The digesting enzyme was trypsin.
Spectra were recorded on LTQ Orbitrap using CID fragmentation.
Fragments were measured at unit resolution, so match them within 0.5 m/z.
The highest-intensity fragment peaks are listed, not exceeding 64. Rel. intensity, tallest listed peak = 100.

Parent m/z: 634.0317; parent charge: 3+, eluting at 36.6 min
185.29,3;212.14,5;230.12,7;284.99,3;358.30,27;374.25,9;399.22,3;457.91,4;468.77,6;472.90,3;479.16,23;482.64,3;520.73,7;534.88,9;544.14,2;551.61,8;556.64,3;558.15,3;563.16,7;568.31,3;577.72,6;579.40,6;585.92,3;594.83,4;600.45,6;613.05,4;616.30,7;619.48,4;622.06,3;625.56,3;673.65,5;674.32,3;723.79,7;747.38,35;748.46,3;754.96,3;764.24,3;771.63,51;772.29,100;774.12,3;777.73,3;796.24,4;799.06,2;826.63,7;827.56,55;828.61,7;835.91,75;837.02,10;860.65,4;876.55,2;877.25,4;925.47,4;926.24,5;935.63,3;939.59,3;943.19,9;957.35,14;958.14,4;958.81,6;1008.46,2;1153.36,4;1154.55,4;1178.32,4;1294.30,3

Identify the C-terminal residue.
K, lysine.

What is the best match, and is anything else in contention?
TKQPVFLEPLPAFERK, probability 0.99

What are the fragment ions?
579.40 → y4
747.38 → y6
374.25 → y6^2
860.65 → y7
957.35 → y8
479.16 → y8^2
772.29 → y13^2
835.91 → y14^2
230.12 → b2
358.30 → b3
520.73 → b9^2
534.88 → y9-H2O^2
551.61 → y14-H2O^3
212.14 → b2-H2O
925.47 → b8-H2O
748.46 → y6 isotope

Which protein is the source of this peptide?
RNA-binding protein KhpB (khpB, A0A2T5IIM1), residues 225 to 240.

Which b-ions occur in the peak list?
b2, b3 and b9.

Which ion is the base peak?
The m/z 772.29 peak is y13^2, meaning the last 13 residues (PVFLEPLPAFERK), charge 2+.